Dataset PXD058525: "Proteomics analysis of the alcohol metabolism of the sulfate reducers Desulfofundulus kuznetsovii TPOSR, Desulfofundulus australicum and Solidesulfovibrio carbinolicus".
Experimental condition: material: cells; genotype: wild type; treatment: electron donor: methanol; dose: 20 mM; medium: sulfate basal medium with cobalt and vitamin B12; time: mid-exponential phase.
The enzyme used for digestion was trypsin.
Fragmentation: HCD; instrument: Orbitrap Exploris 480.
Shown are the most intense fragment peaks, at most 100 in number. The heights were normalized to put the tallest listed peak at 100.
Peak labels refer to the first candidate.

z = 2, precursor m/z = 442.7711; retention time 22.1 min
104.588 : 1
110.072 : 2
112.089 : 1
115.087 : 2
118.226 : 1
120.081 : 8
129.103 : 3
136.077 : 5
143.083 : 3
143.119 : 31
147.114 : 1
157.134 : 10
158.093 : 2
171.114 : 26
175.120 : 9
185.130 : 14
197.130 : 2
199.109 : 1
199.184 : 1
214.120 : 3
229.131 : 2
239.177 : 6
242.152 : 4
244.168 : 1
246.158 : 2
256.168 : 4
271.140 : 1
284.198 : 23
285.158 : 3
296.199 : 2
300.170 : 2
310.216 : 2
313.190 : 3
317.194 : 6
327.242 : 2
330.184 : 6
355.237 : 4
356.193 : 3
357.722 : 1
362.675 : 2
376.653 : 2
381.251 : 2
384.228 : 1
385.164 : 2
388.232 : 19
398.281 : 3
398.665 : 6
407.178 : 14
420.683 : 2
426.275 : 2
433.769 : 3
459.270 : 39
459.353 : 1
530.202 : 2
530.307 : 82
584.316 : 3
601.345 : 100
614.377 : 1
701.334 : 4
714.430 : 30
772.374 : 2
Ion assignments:
  601.35 y7
  530.31 y6
  459.27 y5
  143.12 a2
  714.43 y8
  171.11 b2
  284.20 b3
  388.23 y4
  185.13 int LA
  157.13 int LA-28
  175.12 y1
  317.19 y3
  256.17 int LAA
  355.24 b4
  433.77 p-18(2+)
  285.16 int AAAA
  398.28 a5
  143.08 int AA
  214.12 int AAA
  584.32 y7-17
  115.09 int AA-28
  246.16 y2
  229.13 y2-17
  300.17 y3-17
  158.09 y1-17
  426.28 b5
  327.24 a4
  357.72 y8(2+)
  112.09 immonium R-17
Possible identities:
1. GLLAAAAAAR: firm
Modified residues: none; Theoretical neutral mass: 883.5240 Da; Matched intensity: 82%; Bond coverage: 8 of 9; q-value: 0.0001; From protein: Uncharacterized protein (C3Y92_18295, A0A4P6HP82); Precursor neutral mass: 883.528 Da; Order taken from the database: G1-L2